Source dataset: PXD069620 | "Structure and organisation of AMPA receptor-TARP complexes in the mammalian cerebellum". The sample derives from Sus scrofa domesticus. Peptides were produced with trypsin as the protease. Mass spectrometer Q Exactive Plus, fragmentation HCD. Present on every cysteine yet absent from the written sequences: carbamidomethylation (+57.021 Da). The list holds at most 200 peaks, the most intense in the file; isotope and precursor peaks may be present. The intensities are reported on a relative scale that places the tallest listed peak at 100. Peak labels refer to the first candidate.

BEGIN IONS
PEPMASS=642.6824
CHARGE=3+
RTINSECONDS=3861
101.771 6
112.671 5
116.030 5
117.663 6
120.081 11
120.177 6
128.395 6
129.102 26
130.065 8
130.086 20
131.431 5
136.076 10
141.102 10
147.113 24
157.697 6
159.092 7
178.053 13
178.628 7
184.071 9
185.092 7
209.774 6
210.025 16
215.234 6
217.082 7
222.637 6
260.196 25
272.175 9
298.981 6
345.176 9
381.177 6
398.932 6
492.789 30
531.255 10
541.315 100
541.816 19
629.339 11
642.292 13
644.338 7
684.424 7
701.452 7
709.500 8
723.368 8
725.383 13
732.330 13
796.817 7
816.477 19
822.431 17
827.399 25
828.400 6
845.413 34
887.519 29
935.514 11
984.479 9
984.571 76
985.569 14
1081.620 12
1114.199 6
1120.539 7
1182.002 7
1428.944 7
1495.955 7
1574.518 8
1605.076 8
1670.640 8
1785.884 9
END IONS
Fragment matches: 147.11 y1 +K, 260.20 y2 +I, 701.45 y6, 816.48 y7 +D, 887.52 y8 +A, 984.57 y9 +P, 492.79 y9 2+, 1081.62 y10 +P, 541.32 y10 2+, 217.08 b2 +TD, 345.18 b3 +K, 531.26 b4 +W, 644.34 b5 +I, 845.41 b8 +GGS, 129.10 y1-H2O, 130.09 y1-NH3, 684.42 y6-NH3, 827.40 b8-H2O, 185.09 internal SP, 381.18 internal PPAD, 159.09 imm W, 541.82 y10 2+ isotope, 828.40 b8-H2O isotope, 985.57 y9 isotope
Matches: {"TDKWIGGSPPADQTLVIK": 0.99}
Modified residues: none
Molecular formula: C87H140N22O27
Calculated monoisotopic mass: 1925.0258 Da
Intensity explained: 60%
Bond coverage: 11 of 17
Organism: Sus scrofa
Residues whose order the peaks leave open: T1-D2, G6-S8, Q13-V16